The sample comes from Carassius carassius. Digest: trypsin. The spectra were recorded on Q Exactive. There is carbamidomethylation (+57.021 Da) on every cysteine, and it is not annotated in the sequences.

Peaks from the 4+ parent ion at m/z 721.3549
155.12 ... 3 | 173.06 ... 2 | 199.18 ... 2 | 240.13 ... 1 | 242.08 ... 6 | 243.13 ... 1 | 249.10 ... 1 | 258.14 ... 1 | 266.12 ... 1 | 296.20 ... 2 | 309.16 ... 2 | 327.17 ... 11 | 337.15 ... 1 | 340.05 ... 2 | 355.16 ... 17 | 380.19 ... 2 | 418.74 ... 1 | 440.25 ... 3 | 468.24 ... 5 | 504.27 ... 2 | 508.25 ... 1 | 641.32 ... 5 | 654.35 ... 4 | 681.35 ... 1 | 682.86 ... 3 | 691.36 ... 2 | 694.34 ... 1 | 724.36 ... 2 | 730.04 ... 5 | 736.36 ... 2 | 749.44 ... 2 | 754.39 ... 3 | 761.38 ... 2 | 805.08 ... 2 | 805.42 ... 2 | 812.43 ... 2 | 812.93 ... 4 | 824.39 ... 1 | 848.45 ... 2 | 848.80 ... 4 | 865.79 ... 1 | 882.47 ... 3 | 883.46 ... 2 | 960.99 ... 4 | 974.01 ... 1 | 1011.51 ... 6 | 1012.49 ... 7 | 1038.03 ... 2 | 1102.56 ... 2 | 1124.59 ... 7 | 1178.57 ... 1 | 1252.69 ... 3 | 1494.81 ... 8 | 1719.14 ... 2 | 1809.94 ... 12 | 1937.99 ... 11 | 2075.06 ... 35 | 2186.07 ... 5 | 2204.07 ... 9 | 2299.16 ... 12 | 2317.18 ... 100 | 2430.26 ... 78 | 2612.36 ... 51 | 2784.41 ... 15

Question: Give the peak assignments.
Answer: 504.27 y_4, 641.32 y_5, 754.39 y_6, 882.47 y_7, 1011.51 y_8, 1124.59 y_9, 1252.69 y_10, 691.36 y_11^2, 1494.81 y_12, 812.43 y_13^2, 1809.94 y_14, 1937.99 y_15, 2075.06 y_16, 1038.03 y_16^2, 2204.07 y_17, 1102.56 y_17^2, 2317.18 y_18, 2430.26 y_19, 848.45 y_20^3, 173.06 b_2, 340.05 b_3, 258.14 y_2-H2O, 682.86 y_11-NH3^2, 960.99 y_15-NH3^2, 2186.07 y_17-H2O, 2299.16 y_18-H2O, 2612.36 y_21-H3PO4, 242.08 b_3-H3PO4, 355.16 b_4-H3PO4, 468.24 b_5-H3PO4, 243.13 int. LE, 266.12 int. HQ, 380.19 int. LEH, 508.25 int. LEHQ

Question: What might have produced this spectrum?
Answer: {"GDS(+79.97)LILEHQWELEKLEQLHEVEK": "firm, 99%"}

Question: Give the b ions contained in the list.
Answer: b2 and b3.

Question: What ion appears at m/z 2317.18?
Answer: That peak, m/z 2317.18, is y_18: the last 18 residues (LEHQWELEKLEQLHEVEK), charge 1+.

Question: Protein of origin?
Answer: plus-end-directed kinesin ATPase (kif1b, A0A6P6J8T1, Carassius auratus), residues 1493 to 1515; the same sequence is also encoded elsewhere (other genes: 1).

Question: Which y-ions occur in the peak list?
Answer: y4, y5, y6, y7, y8, y9, y10, y11, y12, y13, y14, y15, y16, y17, y18, y19 and y20.